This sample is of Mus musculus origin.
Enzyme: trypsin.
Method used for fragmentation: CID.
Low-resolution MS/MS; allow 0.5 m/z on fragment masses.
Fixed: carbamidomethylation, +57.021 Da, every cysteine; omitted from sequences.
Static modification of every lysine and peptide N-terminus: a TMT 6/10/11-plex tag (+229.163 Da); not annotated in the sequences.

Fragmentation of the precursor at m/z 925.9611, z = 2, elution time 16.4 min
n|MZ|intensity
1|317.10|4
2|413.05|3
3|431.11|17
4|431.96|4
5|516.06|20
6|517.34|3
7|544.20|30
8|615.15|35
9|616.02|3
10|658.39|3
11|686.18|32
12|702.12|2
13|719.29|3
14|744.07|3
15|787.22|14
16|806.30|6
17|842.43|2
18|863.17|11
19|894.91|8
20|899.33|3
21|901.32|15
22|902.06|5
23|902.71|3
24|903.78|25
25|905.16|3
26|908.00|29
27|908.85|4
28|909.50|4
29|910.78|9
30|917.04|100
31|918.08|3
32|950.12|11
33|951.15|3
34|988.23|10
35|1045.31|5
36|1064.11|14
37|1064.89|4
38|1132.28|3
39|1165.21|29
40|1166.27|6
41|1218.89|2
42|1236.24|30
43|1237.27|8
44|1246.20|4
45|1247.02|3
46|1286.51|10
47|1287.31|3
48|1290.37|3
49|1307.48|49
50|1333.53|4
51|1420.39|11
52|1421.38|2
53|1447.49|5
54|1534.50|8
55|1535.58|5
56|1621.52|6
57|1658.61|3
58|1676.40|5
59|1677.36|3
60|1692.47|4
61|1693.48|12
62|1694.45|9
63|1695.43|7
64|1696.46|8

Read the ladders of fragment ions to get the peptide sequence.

The neutral mass of the precursor (m/z 925.9611, 2+) is 1849.908 Da.

The y ions, taken from the C-terminus, build up from water plus a proton (19.018):
y(n) 719.29: +700.27 = residues left unassigned
y(n) 806.30: +87.01 = S
y(n) 863.17: +56.87 = G
y(n) 950.12: +86.95 = S
y(n) 1064.11: +113.99 = N
y(n) 1165.21: +101.10 = T
y(n) 1236.24: +71.03 = A
y(n) 1307.48: +71.24 = A
y(n) 1420.39: +112.91 = L/I
y(n) 1534.50: +114.11 = N
The last y ion falls 316.41 short of MH+, which corresponds to S with the terminal +229.16

Beginning at a proton (1.007), read the b ions from the N-terminus:
b1 317.10: +316.09 = S with the terminal +229.16
b2 431.11: +114.01 = N
b3 544.20: +113.09 = L/I
b4 615.15: +70.95 = A
b5 686.18: +71.03 = A
b6 787.22: +101.04 = T
b7 901.32: +114.10 = N
b8 988.23: +86.91 = S
b9 1045.31: +57.08 = G
b10 1132.28: +86.97 = S
b12 1333.53: +201.25 = a gap that may be N + S (this step gives no order)
b13 1447.49: +113.96 = N
b(n) 1676.40: +228.91 = a gap that may be D + N, or Q + T (this step gives no order)
From the last b ion to the whole peptide (MH+, less water): 156.50 = R

These singly charged ions give only part of the sequence: SNLAATNSGS<201.25>N<228.91>R. Read L as L or I.

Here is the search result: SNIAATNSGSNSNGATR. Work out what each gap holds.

NS accounts for the 201.25 gap (calc. 201.075).
GAT accounts for the 228.91 gap (calc. 229.106).
Its calculated mass is 1849.908 Da, and the precursor gives 1849.908.

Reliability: confident, 99%
Explained peaks: {"917.04": "precursor-H2O^2+", "1307.48": "y14", "615.15": "b4", "686.18": "b5", "544.20": "b3", "1236.24": "y13", "1165.21": "y12", "516.06": "a3", "431.11": "b2", "901.32": "b7", "1064.11": "y11", "787.22": "b6", "863.17": "y9", "1420.39": "y15", "950.12": "y10", "988.23": "b8", "1534.50": "y16", "1237.27": "y13 iso1", "1166.27": "y12 iso1", "806.30": "y8", "1447.49": "b13", "1676.40": "b16", "1045.31": "b9", "1535.58": "y16 iso1", "317.10": "b1", "1333.53": "b12", "616.02": "b4 iso1", "658.39": "a5", "1677.36": "b16 iso1", "1290.37": "y14-NH3", "1132.28": "b10", "1658.61": "b16-H2O", "413.05": "b2-H2O", "719.29": "y7", "951.15": "y10 iso1", "1421.38": "y15 iso1"}